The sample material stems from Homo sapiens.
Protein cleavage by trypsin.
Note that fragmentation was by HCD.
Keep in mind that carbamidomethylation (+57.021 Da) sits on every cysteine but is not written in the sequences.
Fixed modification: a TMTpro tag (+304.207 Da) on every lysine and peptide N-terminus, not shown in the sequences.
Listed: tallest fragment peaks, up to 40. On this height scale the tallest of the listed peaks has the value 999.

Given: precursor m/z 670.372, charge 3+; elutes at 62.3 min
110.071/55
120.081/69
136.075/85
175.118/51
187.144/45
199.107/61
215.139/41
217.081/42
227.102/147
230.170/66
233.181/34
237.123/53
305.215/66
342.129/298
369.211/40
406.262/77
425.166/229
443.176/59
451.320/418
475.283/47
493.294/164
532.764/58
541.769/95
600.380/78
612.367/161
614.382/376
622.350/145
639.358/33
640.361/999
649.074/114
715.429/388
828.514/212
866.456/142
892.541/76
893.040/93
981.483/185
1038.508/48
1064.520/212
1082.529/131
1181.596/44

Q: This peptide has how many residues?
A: Number of residues: 12.

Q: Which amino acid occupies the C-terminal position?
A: K = lysine.

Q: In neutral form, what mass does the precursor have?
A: 2008.094 Da [(m/z − 1.00728) × 3].

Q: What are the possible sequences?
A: TSFPEDTVITYK, very strong, 99%

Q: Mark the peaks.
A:
y1	451.320
y2	614.382
y3	715.429
y4	828.514
b1	406.262
b2	493.294
b3	640.361
b5	866.456
b6	981.483
b7	1082.529
b8	1181.596
b2-H2O	475.283
b3-H2O	622.350
b7-H2O	1064.520
a3	612.367
int. IT-CO	187.144
int. PE-CO	199.107
int. IT	215.139
int. DT	217.081
int. PE	227.102
int. PED	342.129
int. PEDT	443.176
Imm-F	120.081
Imm-Y	136.075
cleaved tag	305.215

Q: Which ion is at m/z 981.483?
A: The peak at m/z 981.483 is b6: the first 6 residues (TSFPED), charge 1+.